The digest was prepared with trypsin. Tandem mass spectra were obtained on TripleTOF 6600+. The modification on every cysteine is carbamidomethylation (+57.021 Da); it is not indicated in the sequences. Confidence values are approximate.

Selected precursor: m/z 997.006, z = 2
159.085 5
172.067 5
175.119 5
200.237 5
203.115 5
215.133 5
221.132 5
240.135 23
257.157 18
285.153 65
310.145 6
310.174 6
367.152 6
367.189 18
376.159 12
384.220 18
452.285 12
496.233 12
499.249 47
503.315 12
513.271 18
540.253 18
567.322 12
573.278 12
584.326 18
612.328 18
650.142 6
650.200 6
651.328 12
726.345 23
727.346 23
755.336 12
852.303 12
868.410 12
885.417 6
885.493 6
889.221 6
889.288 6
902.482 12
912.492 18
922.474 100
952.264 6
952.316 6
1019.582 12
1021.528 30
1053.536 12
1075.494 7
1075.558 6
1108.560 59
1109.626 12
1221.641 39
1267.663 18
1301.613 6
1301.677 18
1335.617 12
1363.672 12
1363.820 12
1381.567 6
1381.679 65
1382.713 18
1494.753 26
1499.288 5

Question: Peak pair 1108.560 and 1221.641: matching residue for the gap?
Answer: The spacing of 113.081 matches leucine or isoleucine (L/I), whose residue mass is 113.084.

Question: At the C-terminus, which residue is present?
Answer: K = lysine.

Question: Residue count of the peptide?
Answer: Number of residues: 17.

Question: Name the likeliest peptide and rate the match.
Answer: GNIVDICLSVPVWYTEK
Confidence: 99%

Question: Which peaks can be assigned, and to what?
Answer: 172.067 b2; 257.157 a3; 285.153 b3; 367.189 b4-NH3; 384.220 b4; 499.249 b5; 612.328 b6; 726.345 y5; 755.336 b7-NH3; 868.410 b8-NH3; 1021.528 y8; 1053.536 b10-H2O; 1108.560 y9; 1221.641 y10; 1267.663 b12; 1363.672 y11-H2O; 1381.679 y11; 1494.753 y12

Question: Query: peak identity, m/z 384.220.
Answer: That's b4 at m/z 384.220, in other words the first 4 residues (GNIV), charge 1+.

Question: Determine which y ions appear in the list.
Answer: y5, y8, y9, y10, y11 and y12.

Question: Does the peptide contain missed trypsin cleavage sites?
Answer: No, none.

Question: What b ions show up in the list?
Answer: b2, b3, b4, b5, b6 and b12.